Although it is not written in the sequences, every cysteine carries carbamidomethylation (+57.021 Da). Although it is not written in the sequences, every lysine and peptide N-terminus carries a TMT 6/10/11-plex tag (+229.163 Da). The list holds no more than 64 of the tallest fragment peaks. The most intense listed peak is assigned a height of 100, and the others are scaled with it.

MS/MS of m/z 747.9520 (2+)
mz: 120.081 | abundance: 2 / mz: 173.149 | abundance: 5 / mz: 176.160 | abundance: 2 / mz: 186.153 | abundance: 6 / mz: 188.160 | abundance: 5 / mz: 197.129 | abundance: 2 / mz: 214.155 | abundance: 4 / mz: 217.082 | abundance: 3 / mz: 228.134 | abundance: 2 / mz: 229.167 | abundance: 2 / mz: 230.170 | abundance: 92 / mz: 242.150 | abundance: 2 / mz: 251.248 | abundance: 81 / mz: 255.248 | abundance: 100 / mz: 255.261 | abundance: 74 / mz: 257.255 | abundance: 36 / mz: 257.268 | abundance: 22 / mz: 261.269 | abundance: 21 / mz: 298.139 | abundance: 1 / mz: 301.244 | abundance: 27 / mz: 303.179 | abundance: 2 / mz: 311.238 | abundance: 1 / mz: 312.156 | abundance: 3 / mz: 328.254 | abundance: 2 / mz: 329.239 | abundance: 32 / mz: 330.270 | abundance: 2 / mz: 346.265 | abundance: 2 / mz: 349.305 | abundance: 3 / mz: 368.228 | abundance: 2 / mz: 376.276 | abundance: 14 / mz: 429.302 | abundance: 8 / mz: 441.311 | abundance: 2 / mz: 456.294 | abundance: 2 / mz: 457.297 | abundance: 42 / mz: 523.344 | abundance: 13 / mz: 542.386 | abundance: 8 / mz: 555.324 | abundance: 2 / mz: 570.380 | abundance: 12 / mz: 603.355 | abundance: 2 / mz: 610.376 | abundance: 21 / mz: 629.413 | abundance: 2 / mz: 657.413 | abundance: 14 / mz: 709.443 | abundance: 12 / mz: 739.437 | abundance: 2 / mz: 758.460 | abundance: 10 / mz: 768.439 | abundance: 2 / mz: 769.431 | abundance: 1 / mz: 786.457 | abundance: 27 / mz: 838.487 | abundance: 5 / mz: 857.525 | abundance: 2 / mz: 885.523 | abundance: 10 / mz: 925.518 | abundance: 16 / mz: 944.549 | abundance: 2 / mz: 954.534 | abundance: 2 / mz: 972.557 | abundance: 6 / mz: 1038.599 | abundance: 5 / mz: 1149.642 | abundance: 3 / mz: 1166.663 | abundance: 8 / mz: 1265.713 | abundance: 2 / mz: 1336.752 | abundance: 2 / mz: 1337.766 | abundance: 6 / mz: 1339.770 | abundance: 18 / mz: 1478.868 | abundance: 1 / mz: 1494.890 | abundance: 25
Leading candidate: VQISEVSFK (secure)
Formula: C63[13C]8H117N13[15N]2O19
Calculated monoisotopic mass: 1493.8859 Da
Intensity explained: 50%
Observed mass: 1493.889 Da
Assignments: 230.17: tag ion; 457.30: b2+; 329.24: b1+; 301.24: a1+; 786.46: b5+; 1494.89: parent+; 610.38: y3+; 925.52: y6+; 657.41: b4+; 376.28: y1+; 523.34: y2+; 570.38: b3+; 709.44: y4+; 758.46: a5+; 885.52: b6+; 1166.66: y8+; 542.39: a3+; 429.30: a2+; 972.56: b7+; 1038.60: y7+; 838.49: y5+; 1149.64: y8-NH3+; 739.44: parent-NH3++; 857.53: a6+; 768.44: b5-H2O+; 120.08: F immonium; 769.43: b5-NH3+

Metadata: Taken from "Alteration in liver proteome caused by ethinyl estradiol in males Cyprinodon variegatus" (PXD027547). The sample derives from Cyprinodon variegatus. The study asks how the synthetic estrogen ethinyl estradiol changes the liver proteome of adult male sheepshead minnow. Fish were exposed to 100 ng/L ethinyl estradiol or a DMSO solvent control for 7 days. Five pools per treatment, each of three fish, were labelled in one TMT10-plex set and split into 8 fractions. Sample details: run type: fraction series; material: liver; sex: male; TMT mix: 5 ethinyl estradiol 100 ng/L pools and 5 solvent control (DMSO) pools; time: 7 days exposure. Proteolytic enzyme: trypsin. Measured on LTQ Orbitrap Elite.